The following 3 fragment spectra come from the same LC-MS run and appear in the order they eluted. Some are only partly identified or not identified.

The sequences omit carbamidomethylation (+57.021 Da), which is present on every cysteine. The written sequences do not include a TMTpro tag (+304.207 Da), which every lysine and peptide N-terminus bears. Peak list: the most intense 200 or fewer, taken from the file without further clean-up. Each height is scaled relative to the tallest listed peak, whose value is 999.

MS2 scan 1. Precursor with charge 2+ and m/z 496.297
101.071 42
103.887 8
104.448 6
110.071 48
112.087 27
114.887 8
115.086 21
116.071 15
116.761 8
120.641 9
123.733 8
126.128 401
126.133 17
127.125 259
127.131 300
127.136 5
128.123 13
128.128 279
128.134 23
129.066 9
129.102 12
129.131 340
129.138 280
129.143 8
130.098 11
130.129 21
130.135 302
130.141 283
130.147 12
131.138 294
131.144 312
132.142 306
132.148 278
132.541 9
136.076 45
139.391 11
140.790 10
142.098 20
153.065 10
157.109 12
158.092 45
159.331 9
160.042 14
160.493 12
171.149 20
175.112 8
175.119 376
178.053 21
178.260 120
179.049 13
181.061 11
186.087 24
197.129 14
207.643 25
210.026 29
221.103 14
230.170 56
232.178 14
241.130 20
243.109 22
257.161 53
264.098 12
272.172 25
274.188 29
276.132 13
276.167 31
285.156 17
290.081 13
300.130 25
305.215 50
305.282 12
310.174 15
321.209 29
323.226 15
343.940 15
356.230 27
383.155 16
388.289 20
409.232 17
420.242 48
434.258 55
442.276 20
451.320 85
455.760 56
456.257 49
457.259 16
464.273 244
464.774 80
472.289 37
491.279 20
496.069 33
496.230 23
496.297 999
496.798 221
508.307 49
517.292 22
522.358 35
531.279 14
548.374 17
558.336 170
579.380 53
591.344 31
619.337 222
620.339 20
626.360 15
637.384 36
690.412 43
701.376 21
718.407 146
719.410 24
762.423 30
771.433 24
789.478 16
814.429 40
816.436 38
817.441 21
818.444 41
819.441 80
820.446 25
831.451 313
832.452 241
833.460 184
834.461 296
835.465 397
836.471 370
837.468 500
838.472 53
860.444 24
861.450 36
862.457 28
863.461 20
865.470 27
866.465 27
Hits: unassigned

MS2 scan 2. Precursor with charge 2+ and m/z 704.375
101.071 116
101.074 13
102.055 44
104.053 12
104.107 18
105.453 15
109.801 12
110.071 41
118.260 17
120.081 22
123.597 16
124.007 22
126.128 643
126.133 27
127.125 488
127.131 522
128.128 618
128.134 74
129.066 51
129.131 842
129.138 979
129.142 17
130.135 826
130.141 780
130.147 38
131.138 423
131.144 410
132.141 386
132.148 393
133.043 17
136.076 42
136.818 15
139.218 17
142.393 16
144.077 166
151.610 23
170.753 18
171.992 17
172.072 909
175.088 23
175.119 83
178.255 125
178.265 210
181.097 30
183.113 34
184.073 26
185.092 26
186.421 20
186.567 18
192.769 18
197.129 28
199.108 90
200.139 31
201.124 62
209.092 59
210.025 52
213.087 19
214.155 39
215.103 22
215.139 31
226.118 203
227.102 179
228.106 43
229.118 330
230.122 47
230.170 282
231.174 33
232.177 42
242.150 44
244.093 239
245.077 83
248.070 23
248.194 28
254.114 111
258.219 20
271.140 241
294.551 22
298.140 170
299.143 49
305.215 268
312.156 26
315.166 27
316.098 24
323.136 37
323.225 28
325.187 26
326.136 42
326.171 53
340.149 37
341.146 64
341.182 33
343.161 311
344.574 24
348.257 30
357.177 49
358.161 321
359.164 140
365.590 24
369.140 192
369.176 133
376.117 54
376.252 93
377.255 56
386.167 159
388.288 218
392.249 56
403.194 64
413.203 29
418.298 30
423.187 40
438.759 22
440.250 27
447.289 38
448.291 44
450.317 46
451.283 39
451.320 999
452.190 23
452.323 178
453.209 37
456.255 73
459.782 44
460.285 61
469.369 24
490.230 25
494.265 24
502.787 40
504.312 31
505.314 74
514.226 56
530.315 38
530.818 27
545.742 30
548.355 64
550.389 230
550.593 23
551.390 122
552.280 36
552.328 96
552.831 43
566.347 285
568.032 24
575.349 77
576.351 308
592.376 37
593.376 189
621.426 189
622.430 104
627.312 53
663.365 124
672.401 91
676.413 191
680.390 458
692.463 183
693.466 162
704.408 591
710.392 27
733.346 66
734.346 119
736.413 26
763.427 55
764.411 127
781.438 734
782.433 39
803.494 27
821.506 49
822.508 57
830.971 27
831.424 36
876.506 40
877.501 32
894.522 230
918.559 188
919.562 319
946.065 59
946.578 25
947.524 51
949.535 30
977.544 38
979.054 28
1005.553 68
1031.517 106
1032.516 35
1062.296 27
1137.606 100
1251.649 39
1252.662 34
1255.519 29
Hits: no peptide assigned

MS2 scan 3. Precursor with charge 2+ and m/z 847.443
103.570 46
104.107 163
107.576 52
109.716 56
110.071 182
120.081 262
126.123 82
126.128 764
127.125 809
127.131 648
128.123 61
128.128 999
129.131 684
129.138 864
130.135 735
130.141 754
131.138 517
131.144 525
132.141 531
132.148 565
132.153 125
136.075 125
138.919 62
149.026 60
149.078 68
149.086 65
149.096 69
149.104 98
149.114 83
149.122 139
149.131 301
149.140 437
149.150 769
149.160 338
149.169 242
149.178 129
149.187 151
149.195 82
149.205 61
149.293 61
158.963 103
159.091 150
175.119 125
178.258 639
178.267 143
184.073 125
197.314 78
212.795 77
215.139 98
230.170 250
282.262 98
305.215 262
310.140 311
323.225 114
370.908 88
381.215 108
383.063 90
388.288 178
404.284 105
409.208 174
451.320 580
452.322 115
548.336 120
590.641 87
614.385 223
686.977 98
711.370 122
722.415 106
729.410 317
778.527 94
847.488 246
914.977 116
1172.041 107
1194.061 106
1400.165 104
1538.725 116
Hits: not identified

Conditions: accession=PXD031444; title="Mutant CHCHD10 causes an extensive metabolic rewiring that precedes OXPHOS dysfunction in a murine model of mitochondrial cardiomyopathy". Derived from Mus musculus. Enzymatic digestion was performed using trypsin. Recorded with HCD fragmentation (instrument: Orbitrap Fusion Lumos).